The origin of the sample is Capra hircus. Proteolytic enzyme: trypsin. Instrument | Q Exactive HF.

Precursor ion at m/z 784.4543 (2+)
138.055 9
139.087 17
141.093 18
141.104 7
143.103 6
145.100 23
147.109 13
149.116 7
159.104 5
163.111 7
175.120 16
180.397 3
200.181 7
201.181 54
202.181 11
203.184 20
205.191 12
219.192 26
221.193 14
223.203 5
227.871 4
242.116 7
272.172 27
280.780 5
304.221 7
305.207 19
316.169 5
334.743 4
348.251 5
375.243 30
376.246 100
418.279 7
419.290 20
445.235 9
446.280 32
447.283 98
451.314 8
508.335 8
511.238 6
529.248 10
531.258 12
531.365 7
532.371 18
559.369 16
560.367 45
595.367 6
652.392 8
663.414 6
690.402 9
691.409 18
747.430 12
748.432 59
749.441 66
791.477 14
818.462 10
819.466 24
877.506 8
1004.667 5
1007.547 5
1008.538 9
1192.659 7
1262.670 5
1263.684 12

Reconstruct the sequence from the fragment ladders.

The precursor has m/z 784.4543 and charge 2+, which gives a neutral mass of 1566.894 Da.

Here is the y series, read from the C-terminus and starting from water plus a proton (19.018):
y1 451.314: +432.296 = K(+304.21)
y2 508.335: +57.021 = G
y3 595.367: +87.032 = S
y4 652.392: +57.025 = G
y5 749.441: +97.049 = P
y(n) 877.506: +128.065 = perhaps Q, or A + G (order unknown)
y(n) 1008.538: +131.032 = M
y(n) 1192.659: +184.121 = perhaps A + L/I (order unknown)
What is left from the last y ion to MH+: 375.24 = A with the terminal +304.21

The b ions, taken from the N-terminus, build up from a proton (1.007):
b1 376.246: +375.239 = A with the terminal +304.21
b2 447.283: +71.037 = A
b3 560.367: +113.084 = L/I
b4 691.409: +131.042 = M
b5 748.432: +57.023 = G
b6 819.466: +71.034 = A

[iTRAQ8plex]-AAIMGAPGSGK[iTRAQ8plex] matches; calculated mass 1566.901 Da. Caveat: nothing in these steps tells L from I.

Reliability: firm
Assignments:
ion	m/z
b1	376.246
b2	447.283
y5	749.441
b5	748.432
b3	560.367
b6	819.466
a2	419.290
a3	532.371
b4	691.409
y8	1008.538
y4	652.392
y7	877.506
y2	508.335
y1	451.314
y10	1192.659
a4	663.414
y3	595.367
a1	348.251
AIM internal	316.169